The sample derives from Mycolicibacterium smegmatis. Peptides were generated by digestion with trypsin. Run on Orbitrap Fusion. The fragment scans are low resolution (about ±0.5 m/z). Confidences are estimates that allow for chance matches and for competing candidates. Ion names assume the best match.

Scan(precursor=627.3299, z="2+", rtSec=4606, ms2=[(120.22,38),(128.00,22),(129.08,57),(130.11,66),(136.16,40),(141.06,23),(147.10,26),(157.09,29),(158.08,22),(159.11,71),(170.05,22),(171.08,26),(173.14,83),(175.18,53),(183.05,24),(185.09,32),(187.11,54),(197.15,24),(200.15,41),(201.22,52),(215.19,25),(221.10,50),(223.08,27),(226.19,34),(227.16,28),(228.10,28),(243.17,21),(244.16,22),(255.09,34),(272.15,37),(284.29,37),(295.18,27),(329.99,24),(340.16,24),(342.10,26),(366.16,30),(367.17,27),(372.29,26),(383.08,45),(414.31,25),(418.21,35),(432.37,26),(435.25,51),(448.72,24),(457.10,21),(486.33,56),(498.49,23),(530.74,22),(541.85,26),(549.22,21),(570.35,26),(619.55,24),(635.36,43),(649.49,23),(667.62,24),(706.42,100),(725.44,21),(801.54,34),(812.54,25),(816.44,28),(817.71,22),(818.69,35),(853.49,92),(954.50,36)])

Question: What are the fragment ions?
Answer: 175.18 (y1 +R) | 435.25 (y3 +PY) | 635.36 (y5 +SL) | 706.42 (y6 +A) | 853.49 (y7 +F) | 954.50 (y8 +T) | 187.11 (b2 +AD) | 157.09 (y1-H2O) | 159.11 (a2) | 272.15 (a3) | 120.22 (Imm-F) | 136.16 (Imm-Y)

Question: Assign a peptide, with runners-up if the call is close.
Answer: ADLTFASLPYR (almost certain)

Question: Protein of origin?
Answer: Flavoprotein involved in K+ transport-like protein (MSMEI_4894, I7FRC6), residues 409 to 419.

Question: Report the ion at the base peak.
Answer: The peak at m/z 706.42 comes from y6, that is, the last 6 residues (ASLPYR), charge 1+.

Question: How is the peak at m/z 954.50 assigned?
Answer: Peak m/z 954.50 -> y8: the last 8 residues (TFASLPYR), charge 1+.

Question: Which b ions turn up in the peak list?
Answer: b2.